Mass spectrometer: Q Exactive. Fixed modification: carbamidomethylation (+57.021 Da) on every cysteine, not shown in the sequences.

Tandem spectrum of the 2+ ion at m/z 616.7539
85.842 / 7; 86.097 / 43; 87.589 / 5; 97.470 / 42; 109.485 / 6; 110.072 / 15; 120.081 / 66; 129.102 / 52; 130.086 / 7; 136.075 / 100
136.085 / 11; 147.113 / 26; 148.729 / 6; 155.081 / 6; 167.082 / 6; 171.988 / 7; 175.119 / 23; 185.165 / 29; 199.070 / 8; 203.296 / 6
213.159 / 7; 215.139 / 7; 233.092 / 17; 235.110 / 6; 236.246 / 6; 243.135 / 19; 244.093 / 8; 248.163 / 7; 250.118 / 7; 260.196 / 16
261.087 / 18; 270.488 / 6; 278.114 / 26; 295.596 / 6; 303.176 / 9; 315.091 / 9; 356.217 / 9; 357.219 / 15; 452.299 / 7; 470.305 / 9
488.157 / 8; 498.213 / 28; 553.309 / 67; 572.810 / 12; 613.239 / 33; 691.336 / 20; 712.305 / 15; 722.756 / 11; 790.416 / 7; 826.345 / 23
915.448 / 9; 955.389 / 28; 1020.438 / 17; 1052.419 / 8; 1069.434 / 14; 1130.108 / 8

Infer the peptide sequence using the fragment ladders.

The precursor m/z of 616.7539 at charge 2+ translates to a neutral mass of 1231.493 Da.

y series | from C-terminus | start H2O + H+ (19.018):
y1 175.119: +156.101 = R
y3 498.213: +323.094 = maybe C(+57.02) + Y; order not shown
y4 613.239: +115.026 = D
y5 712.305: +99.066 = V
y6 826.345: +114.040 = N
y7 955.389: +129.044 = E
y8 1069.434: +114.045 = N
Step from the final y ion to the whole peptide (MH+): 163.07 = Y

So far the sequence reads YNENVD[323.094 Da]R, with masses in place of the unread parts.

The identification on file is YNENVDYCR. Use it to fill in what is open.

323.094: YC[Carbamidomethyl], 323.094 by calculation
The whole peptide comes to 1231.493 Da, against 1231.493 measured.

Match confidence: 0.99
Peak identities: y_1 at 175.119, y_3 at 498.213, y_4 at 613.239, y_5 at 712.305, y_6 at 826.345, y_7 at 955.389, y_8 at 1069.434, b_2 at 278.114, y_8-NH3 at 1052.419, b_2-NH3 at 261.087, a_2 at 250.118, immonium Y at 136.075